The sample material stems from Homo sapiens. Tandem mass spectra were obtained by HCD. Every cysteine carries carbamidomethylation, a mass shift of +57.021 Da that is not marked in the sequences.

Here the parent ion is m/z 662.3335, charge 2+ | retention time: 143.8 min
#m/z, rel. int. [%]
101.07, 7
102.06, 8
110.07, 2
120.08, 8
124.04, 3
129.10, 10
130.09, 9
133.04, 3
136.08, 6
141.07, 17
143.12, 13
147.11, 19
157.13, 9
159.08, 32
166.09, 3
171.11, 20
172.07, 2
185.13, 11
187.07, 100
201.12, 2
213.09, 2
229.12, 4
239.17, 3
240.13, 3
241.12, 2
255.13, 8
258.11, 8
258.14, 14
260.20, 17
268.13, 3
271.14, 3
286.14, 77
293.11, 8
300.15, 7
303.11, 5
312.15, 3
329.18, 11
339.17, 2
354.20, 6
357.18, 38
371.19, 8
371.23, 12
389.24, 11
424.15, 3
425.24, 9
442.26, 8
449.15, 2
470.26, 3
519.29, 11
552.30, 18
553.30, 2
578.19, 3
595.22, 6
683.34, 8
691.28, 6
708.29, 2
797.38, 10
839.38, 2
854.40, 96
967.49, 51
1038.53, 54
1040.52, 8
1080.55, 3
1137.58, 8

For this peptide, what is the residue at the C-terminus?
K = lysine.

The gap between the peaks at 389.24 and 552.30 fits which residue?
Between the peaks lies a gap of 163.06, matching tyrosine (Y), for which the residue mass is 163.06.

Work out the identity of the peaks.
147.11 (y(1)), 260.20 (y(2)), 389.24 (y(3)), 552.30 (y(4)), 683.34 (y(5)), 797.38 (y(6)), 854.40 (y(7)), 967.49 (y(8)), 1038.53 (y(9)), 187.07 (b(2)), 286.14 (b(3)), 357.18 (b(4)), 470.26 (b(5)), 129.10 (y(1)-H2O), 130.09 (y(1)-NH3), 371.23 (y(3)-H2O), 268.13 (b(3)-H2O), 339.17 (b(4)-H2O), 159.08 (a(2)), 258.14 (a(3)), 329.18 (a(4)), 442.26 (a(5)), 143.12 (internal VA-CO), 157.13 (internal AL-CO), 171.11 (internal VA), 172.07 (internal GN), 185.13 (internal AL), 201.12 (internal EV-CO), 229.12 (internal EV), 293.11 (internal YE), 300.15 (internal EVA), 303.11 (internal GNM), 424.15 (internal MYE), 102.06 (imm. E), 136.08 (imm. Y)

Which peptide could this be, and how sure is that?
GEVALGNMYELK
Assignment confidence: 0.99
Alternatives: none